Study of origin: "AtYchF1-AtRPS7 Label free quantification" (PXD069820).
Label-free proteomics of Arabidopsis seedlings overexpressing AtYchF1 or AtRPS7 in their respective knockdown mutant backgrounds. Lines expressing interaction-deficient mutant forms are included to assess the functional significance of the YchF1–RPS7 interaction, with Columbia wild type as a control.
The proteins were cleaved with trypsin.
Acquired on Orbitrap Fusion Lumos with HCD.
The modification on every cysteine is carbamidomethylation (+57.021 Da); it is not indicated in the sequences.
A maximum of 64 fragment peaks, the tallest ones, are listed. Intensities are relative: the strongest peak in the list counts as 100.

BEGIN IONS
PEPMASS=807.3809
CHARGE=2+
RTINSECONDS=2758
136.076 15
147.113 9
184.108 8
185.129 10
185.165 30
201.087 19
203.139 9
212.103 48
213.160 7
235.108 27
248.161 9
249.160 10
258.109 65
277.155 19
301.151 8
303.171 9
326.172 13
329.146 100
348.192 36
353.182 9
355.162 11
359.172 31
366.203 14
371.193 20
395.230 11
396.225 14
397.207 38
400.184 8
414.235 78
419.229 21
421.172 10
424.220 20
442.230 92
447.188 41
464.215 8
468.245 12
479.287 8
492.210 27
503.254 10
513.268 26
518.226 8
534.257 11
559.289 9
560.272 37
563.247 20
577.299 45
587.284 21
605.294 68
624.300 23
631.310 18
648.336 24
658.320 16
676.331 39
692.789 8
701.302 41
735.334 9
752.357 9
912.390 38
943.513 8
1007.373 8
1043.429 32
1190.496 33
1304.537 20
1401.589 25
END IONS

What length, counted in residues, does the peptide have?
The peptide has 14 residues.

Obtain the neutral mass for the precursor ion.
With 1.00728 as the proton mass, (m/z − 1.00728) × 2 = 1612.747 Da.

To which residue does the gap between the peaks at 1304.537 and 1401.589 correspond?
gap=97.052; residue=proline (P); residue mass=97.053

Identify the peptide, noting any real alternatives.
- VIPNFMCQGGDFTK: very high, 99%

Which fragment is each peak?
{"y(1)": 147.113, "y(2)": 248.161, "y(3)": 395.230, "y(6)": 624.300, "y(7)": 752.357, "y(8)": 912.390, "y(9)": 1043.429, "y(10)": 1190.496, "y(11)": 1304.537, "y(12)": 1401.589, "y(12)++": 701.302, "b(2)": 213.160, "y(7)-NH3": 735.334, "y(12)-NH3++": 692.789, "a(2)": 185.165}

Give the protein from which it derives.
Peptidyl-prolyl cis-trans isomerase CYP19-2 (CYP19-2, Q9SKQ0), residues 64 to 77; the same sequence is also encoded elsewhere (other genes: 1).

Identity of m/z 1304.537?
m/z 1304.537 = y(11); the last 11 residues (NFMCQGGDFTK), charge 1+.

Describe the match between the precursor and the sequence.
Error in ppm: +5.9 (calculated m/z 807.3762).